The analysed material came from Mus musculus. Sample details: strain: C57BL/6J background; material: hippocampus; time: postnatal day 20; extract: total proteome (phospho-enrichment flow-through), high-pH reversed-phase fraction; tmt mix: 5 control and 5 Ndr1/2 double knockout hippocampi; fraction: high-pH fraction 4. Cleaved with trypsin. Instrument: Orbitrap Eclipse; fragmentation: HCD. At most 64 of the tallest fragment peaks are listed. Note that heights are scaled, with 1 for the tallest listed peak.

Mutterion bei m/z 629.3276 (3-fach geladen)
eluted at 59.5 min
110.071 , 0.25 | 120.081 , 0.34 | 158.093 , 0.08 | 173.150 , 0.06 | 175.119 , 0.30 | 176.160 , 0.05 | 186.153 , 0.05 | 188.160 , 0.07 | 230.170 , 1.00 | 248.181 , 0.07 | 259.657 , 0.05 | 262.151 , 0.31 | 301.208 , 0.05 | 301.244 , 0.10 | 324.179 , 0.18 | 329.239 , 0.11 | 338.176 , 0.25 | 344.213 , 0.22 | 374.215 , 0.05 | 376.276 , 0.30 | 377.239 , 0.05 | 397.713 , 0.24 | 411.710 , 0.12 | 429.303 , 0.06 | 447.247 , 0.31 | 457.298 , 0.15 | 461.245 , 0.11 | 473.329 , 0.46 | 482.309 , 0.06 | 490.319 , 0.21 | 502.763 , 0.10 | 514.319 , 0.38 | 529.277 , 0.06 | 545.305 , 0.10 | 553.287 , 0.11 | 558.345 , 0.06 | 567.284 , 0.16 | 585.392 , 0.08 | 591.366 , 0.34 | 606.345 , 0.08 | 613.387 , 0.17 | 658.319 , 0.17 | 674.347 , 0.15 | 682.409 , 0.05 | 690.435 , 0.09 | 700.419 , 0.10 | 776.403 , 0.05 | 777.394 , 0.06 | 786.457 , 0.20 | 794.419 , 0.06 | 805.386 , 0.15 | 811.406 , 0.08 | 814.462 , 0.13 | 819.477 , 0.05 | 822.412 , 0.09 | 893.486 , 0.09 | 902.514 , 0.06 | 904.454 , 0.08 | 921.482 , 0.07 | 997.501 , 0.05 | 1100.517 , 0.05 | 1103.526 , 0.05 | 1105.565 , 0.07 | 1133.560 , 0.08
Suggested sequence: [TMT6plex]-NLGVSNFNHEQLER
Conf.: 0.99
Calculated monoisotopic mass: 1884.9645 Da | Precursor error: -1.9 ppm | Matched intensity: 39% | Precursor neutral mass: 1884.961 Da
Assigned peaks: y1 at 175.119, y4 at 545.305, y5 at 674.347, y6 at 811.406, b1 at 344.213, b2 at 457.298, b3 at 514.319, b4 at 613.387, b5 at 700.419, b6 at 814.462, y1-17 at 158.093, b5-18 at 682.409, a2 at 429.303, a4 at 585.392, imm(H) at 110.071, imm(F) at 120.081, cleaved tag at 230.170